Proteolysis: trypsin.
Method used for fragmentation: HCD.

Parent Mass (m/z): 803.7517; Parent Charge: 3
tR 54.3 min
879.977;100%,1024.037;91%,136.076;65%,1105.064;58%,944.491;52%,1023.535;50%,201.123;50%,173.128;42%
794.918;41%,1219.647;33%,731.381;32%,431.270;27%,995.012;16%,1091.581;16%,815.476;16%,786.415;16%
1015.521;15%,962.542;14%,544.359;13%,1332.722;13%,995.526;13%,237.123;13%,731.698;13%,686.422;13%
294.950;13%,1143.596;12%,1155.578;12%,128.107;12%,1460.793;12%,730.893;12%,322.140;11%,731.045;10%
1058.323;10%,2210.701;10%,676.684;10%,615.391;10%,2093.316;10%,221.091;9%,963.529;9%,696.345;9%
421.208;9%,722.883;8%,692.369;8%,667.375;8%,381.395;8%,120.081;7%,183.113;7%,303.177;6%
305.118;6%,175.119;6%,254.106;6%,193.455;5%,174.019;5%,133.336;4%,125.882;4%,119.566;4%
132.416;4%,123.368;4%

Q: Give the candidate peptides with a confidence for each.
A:
1. VTYGTEGLQQLQEFEAAIKQR (confidence 0.99)

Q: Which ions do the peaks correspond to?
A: {"879.977": "y15++", "1024.037": "y18++ M+1", "136.076": "Imm-Y", "1105.064": "y19++", "944.491": "y16++", "1023.535": "y18++", "201.123": "b2", "173.128": "a2", "794.918": "y13++", "1219.647": "y10", "431.270": "y3", "995.012": "y17++", "1091.581": "y9", "815.476": "y7", "786.415": "y13-NH3++", "962.542": "y8", "544.359": "y4", "1332.722": "y11", "686.422": "y6", "1155.578": "y20++", "1460.793": "y12", "730.893": "y12++", "322.140": "internal TYG", "615.391": "y5", "221.091": "internal YG", "421.208": "b4", "120.081": "Imm-F", "183.113": "b2-H2O", "303.177": "y2", "175.119": "y1"}

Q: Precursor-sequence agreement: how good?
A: That is an error of -0.1 ppm, since the calculated m/z is 803.7518.

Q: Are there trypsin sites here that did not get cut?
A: The count is 1, after K19.

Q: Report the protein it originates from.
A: A-kinase anchor protein 9 (AKAP9, Q99996), residues 183 to 203.

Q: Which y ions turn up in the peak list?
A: y1, y2, y3, y4, y5, y6, y7, y8, y9, y10, y11, y12, y13, y15, y16, y17, y18, y19 and y20.